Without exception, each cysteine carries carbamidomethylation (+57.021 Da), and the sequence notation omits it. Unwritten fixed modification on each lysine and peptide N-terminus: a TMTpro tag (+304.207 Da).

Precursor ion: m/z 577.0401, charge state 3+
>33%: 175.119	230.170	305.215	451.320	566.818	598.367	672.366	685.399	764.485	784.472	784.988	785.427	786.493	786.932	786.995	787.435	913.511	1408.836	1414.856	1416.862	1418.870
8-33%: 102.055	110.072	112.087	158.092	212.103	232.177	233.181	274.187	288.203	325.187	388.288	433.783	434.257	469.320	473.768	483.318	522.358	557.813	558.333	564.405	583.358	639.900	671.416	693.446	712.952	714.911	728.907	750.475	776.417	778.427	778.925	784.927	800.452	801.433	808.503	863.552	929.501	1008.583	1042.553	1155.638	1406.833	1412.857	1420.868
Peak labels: 451.320 y1; 564.405 y2; 693.446 y3; 764.485 y4; 863.552 y5; 434.257 b1; 433.783 b2++; 483.318 b3++; 583.358 b5++; 639.900 b6++; 102.055 imm(E); 305.215 cleaved tag
Sequences that fit:
- EKVAELK	90%
Calculated monoisotopic mass: 1728.0967 Da
Backbone bonds with an ion: 6 of 6
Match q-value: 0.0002
Measured neutral mass: 1728.098 Da
Residues whose order the peaks leave open: none

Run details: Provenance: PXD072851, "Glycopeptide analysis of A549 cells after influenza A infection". The sample: organism: Homo sapiens; influenza A virus; strain: A549; material: cells; fraction: F14. Proteolysis: trypsin. How were the ions fragmented? By HCD.